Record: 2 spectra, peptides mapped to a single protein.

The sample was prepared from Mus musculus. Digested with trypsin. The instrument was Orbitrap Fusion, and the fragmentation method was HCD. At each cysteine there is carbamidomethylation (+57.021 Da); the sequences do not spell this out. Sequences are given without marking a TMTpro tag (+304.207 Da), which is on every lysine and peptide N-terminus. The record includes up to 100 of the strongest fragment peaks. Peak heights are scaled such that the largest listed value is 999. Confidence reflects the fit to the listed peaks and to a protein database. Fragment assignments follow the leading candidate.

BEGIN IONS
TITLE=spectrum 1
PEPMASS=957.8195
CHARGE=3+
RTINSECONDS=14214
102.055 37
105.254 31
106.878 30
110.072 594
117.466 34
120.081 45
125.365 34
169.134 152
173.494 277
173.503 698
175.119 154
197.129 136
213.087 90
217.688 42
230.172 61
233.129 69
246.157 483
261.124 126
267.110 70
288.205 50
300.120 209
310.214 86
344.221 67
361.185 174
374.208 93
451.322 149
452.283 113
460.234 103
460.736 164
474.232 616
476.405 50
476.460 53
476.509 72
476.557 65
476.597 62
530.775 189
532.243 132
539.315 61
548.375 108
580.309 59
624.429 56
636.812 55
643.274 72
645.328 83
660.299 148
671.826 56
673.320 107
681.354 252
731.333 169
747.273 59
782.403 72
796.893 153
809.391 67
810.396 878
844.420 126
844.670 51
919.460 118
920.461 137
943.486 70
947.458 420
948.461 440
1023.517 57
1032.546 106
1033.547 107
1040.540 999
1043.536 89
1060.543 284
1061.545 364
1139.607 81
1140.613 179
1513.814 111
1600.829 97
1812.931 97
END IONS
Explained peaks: 1040.540 -> y10, 810.396 -> b4, 474.232 -> b5^2, 110.072 -> imm. H, 246.157 -> y2, 948.461 -> b5 isotope, 947.458 -> b5, 1061.545 -> b6 isotope, 1060.543 -> b6, 681.354 -> b3, 300.120 -> internal-PDS, 530.775 -> b6^2, 361.185 -> y3, 731.333 -> y7, 175.119 -> y1, 169.134 -> internal-VP-CO, 660.299 -> y6, 920.461 -> a5 isotope, 197.129 -> internal-VP, 844.420 -> y8, 261.124 -> internal-PY, 919.460 -> a5, 452.283 -> b1, 1033.547 -> a6 isotope, 673.320 -> internal-PDSPYL, 1032.546 -> a6, 374.208 -> internal-PYL, 213.087 -> internal-PD, 310.214 -> internal-LVP, 1139.607 -> y11, 643.274 -> y6-NH3, 782.403 -> a4, 267.110 -> internal-EH, 943.486 -> y9, 233.129 -> internal-PY-CO, 1023.517 -> y10-NH3, 636.812 -> b8^2, 120.081 -> imm. F, 102.055 -> imm. E
Proposed peptides:
* FNDEHIPDSPYLVPVIAPSDDAR [99%]

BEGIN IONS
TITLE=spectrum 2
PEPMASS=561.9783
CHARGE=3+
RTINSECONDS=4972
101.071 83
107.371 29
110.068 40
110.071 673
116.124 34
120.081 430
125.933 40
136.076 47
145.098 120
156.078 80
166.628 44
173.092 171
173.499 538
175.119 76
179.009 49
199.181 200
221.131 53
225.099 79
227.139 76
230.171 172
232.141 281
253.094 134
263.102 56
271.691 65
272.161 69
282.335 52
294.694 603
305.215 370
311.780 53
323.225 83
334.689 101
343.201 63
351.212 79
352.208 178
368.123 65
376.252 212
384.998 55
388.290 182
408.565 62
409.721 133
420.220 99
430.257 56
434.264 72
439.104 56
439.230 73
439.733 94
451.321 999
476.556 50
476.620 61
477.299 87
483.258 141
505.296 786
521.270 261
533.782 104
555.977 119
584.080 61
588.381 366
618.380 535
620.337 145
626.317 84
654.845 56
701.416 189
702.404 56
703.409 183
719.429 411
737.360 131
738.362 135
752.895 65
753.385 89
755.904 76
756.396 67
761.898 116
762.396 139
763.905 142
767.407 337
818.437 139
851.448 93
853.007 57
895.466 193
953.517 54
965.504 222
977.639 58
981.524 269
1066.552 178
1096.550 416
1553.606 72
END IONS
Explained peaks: 451.321 -> y1, 505.296 -> b2, 110.071 -> imm. H, 294.694 -> y2^2, 618.380 -> b3, 120.081 -> imm. F, 1096.550 -> b7, 719.429 -> b4, 305.215 -> tag ion, 588.381 -> y2, 981.524 -> b6, 965.504 -> y5, 376.252 -> b1, 701.416 -> b4-H2O, 703.409 -> y3, 352.208 -> y3^2, 1066.552 -> y6, 483.258 -> y5^2, 818.437 -> y4, 253.094 -> internal-DH, 409.721 -> y4^2, 555.977 -> precursor-H2O^3, 533.782 -> y6^2, 477.299 -> a2, 225.099 -> internal-DH-CO, 368.123 -> internal-DDH, 343.201 -> y3-H2O^2, 263.102 -> internal-FD, 654.845 -> y8^2
Proposed peptides:
* AEITFDDHK [99%]

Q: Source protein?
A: Filamin-B (Flnb, Q80X90).